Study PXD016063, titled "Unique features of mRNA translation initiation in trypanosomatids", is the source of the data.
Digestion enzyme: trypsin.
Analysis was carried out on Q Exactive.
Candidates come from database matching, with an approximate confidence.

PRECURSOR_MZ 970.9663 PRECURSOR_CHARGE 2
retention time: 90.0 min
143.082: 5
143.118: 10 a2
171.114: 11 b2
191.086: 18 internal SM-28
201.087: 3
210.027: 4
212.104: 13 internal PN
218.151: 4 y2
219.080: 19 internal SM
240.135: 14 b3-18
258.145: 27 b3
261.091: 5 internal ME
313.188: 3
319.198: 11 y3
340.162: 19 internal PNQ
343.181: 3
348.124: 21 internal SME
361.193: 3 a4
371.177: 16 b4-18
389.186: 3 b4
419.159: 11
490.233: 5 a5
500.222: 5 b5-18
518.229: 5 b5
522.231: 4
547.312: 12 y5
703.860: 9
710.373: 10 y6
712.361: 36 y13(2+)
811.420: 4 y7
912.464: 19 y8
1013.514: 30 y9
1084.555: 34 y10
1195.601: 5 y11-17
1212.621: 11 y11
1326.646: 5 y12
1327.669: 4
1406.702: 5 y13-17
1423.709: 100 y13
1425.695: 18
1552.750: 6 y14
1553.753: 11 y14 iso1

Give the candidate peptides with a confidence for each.
AVSMEPNQATTTYDLTAK
Reliability: 0.99
Lower-ranked matches: none in contention

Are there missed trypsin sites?
Zero missed sites.